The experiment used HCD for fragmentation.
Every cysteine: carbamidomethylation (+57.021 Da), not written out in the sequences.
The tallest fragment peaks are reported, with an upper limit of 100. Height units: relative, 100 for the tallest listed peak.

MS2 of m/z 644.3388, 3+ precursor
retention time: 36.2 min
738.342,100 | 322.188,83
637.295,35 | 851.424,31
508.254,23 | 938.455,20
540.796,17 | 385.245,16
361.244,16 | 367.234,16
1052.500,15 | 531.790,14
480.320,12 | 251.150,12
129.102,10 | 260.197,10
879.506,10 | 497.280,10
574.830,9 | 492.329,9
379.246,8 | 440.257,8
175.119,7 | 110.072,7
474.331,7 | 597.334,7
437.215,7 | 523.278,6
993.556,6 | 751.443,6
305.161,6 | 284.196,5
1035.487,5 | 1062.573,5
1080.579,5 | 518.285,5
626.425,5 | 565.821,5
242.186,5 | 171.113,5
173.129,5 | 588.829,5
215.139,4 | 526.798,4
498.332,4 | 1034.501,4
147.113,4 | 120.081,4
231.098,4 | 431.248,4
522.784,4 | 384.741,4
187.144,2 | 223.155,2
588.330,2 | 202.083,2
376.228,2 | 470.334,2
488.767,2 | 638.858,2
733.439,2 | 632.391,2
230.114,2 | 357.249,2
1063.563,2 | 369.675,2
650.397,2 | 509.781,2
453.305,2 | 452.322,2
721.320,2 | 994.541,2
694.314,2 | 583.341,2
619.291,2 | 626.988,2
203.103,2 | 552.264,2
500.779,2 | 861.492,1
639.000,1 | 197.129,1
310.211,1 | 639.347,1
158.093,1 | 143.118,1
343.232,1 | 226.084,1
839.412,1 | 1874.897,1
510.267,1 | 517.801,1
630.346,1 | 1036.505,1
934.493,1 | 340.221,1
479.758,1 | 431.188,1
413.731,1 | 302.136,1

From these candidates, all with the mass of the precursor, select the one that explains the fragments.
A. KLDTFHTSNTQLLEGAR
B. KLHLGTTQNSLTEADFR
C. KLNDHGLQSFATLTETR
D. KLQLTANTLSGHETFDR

B.

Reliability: confident, 99%
Peaks accounted for:
* 175.119 = y1+
* 322.188 = y2+
* 437.215 = y3+
* 508.254 = y4+
* 637.295 = y5+
* 738.342 = y6+
* 369.675 = y6++
* 851.424 = y7+
* 938.455 = y8+
* 1052.500 = y9+
* 242.186 = b2+
* 379.246 = b3+
* 492.329 = b4+
* 650.397 = b6+
* 751.443 = b7+
* 376.228 = b7++
* 879.506 = b8+
* 440.257 = b8++
* 993.556 = b9+
* 497.280 = b9++
* 1080.579 = b10+
* 540.796 = b10++
* 597.334 = b11++
* 158.093 = y1-NH3+
* 305.161 = y2-NH3+
* 619.291 = y5-H2O+
* 721.320 = y6-NH3+
* 1034.501 = y9-H2O+
* 1035.487 = y9-NH3+
* 632.391 = b6-H2O+
* 733.439 = b7-H2O+
* 861.492 = b8-H2O+
* 431.248 = b8-H2O++
* 488.767 = b9-NH3++
* 1062.573 = b10-H2O+
* 1063.563 = b10-NH3+
* 531.790 = b10-H2O++
* 588.330 = b11-H2O++
* 588.829 = b11-NH3++
* 638.858 = b12-H2O++
* 639.347 = b12-NH3++
* 143.118 = int(LG-CO)
* 171.113 = int(LG)
* 187.144 = int(LT-CO)
* 197.129 = int(LT-H2O)
* 202.083 = int(NS)
* 203.103 = int(TT)
* 215.139 = int(LT)
* 223.155 = int(LH-CO)
* 230.114 = int(TQ)
* 231.098 = int(TE)
* 251.150 = int(LH)
* 302.136 = int(TEA)
* 431.188 = int(TQNS)
* 110.072 = immonium H
* 120.081 = immonium F